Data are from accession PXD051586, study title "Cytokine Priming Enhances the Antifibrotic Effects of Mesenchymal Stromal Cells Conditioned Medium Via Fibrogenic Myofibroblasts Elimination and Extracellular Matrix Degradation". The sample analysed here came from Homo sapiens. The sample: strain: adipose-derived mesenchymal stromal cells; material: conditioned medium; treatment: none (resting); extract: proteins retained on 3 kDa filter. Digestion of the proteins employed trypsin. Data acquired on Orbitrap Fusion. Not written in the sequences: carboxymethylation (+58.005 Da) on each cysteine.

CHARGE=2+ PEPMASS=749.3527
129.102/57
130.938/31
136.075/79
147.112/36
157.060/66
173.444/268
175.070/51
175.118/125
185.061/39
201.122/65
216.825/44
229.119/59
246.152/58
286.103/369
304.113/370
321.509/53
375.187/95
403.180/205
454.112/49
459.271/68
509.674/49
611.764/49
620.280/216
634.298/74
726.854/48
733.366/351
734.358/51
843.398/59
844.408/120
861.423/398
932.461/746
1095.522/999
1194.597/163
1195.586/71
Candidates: {"SSEVYAQLCNVAR": "near certain, 99%"}
Calculated monoisotopic mass: 1496.6929 Da; Explained intensity: 83%; Backbone bonds with an ion: 10 of 12; Taxon: Homo sapiens
Interpreted peaks: imm(Y) = 136.08, b2-18 = 157.06, b2 = 175.07, y1 = 175.12, EV-28 internal = 201.12, EV internal = 229.12, y2 = 246.15, b3-18 = 286.10, b3 = 304.11, a4 = 375.19, b4 = 403.18, y4 = 459.27, y5 = 620.28, y6 = 733.37, y7-17 = 844.41, y7 = 861.42, y8 = 932.46, y9 = 1095.52, y10 = 1194.60